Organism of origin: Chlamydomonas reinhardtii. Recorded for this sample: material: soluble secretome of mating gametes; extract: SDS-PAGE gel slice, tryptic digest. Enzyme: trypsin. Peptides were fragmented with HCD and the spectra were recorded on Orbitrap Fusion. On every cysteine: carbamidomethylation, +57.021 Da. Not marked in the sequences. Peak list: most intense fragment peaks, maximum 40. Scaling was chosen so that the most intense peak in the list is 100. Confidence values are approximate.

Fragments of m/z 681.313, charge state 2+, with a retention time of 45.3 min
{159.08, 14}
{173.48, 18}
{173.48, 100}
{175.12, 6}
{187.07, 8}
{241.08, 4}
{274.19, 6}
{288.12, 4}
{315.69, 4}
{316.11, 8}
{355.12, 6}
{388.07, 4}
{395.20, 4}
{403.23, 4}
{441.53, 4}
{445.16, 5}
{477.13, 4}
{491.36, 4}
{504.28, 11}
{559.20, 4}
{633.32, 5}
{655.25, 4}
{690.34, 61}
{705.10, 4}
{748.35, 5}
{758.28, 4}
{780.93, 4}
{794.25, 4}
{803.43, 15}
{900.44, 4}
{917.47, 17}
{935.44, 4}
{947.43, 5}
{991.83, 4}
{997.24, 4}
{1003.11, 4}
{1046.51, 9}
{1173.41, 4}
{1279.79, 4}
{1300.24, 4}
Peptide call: DAEENLGETEVR
How sure: 0.99
Next best: none in contention
Theoretical neutral mass: 1360.6107 Da; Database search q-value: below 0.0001; From protein: 26S proteasome regulatory subunit RPN7 (CHLRE_13g581450v5, A0A2K3D0E5); Location: 85-96; Organism: Chlamydomonas reinhardtii; Order not shown by the fragments: D1-A2
Assigned peaks: 175.12: y1+; 274.19: y2+; 403.23: y3+; 504.28: y4+; 633.32: y5+; 690.34: y6+; 803.43: y7+; 917.47: y8+; 1046.51: y9+; 187.07: b2+; 316.11: b3+; 445.16: b4+; 559.20: b5+; 900.44: y8-NH3+; 655.25: b6-NH3+; 159.08: a2+; 288.12: a3+